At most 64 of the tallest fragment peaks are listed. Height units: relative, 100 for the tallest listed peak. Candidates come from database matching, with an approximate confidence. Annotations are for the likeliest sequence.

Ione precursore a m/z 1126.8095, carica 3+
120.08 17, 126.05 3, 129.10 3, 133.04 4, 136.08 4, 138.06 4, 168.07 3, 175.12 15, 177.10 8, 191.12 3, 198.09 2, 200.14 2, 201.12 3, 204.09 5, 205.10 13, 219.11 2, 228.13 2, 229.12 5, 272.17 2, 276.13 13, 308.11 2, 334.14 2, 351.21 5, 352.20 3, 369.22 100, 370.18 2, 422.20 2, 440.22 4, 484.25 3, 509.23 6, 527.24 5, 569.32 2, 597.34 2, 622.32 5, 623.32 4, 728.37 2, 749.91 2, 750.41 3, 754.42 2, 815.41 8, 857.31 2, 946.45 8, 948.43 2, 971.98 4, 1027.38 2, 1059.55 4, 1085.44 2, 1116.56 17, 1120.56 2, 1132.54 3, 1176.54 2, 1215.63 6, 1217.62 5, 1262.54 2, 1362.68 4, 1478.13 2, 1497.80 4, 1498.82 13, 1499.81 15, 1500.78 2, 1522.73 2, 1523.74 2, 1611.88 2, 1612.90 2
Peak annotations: 175.12 -> y1 | 272.17 -> y2 | 369.22 -> y3 | 484.25 -> y4 | 597.34 -> y5 | 728.37 -> y6 | 815.41 -> y7 | 946.45 -> y8 | 1059.55 -> y9 | 1116.56 -> y10 | 1215.63 -> y11 | 1362.68 -> y12 | 1522.73 -> y13 | 1176.54 -> y20^2 | 205.10 -> b2 | 276.13 -> b3 | 1027.38 -> b9 | 351.21 -> y3-H2O | 352.20 -> y3-NH3 | 177.10 -> a2 | 191.12 -> FA-CO internal | 200.14 -> NL-CO internal | 201.12 -> ID-CO internal | 219.11 -> FA internal | 228.13 -> NL internal | 229.12 -> ID internal | 308.11 -> C[Carbamidomethyl]F internal | 334.14 -> AFD internal | 120.08 -> imm F | 133.04 -> imm C(cam) | 1523.74 -> y13 isotope
Top hit: GFAFDC[Carbamidomethyl]DDVNFTTDNLC[Carbamidomethyl]FVGLMSMIDPPR with an aluminium ion in place of three protons (+23.958 Da) (unlocalised) [90%]
From protein: Sodium/potassium-transporting ATPase subunit alpha-3 (Atp1a3, Q6PIC6)
Location: 558-586

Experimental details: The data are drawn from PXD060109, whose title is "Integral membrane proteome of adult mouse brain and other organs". The origin of the sample is Mus musculus. Conditions of this sample: genotype: wild type; material: forebrain; extract: integral membrane fraction (carbonate-extracted); time: adult. Digestion of the proteins employed trypsin.